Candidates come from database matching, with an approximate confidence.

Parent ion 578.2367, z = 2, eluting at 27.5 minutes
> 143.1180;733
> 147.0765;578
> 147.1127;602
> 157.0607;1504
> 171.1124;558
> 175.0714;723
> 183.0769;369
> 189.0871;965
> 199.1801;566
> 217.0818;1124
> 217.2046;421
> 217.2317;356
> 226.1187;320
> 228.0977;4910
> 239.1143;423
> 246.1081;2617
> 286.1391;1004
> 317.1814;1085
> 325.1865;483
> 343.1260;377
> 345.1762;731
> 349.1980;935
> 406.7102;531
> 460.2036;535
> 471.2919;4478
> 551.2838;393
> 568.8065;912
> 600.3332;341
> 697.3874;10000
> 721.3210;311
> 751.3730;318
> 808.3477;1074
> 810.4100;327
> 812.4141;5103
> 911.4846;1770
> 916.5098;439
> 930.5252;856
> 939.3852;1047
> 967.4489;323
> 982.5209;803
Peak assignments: y1 +K = 147.1127 | y6 = 721.3210 | y7 +S = 808.3477 | y8 +M = 939.3852 | b2 +SE = 217.0818 | a2 = 189.0871
Potential peptides:
1) SEMSC[+57.0215]IDGEK 0.90
Modified residues: carbamidomethylation on C5
Monoisotopic mass: 1154.4584 Da
Precursor error: +0.4 ppm
Intensity explained: 10%
Bonds covered: 4 of 9
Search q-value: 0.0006
Source protein: Sorbin and SH3 domain containing 1 (SORBS1, A0A3Q1LRD5)
Protein's organism: Bos taurus
Precursor neutral mass: 1154.459 Da

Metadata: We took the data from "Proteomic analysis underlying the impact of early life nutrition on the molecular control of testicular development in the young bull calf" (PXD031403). The sample was taken from Bos taurus. Recorded for this sample: material: testes parenchyma. Peptides were generated by digestion with trypsin. Instrument = Q Exactive; fragmentation = HCD.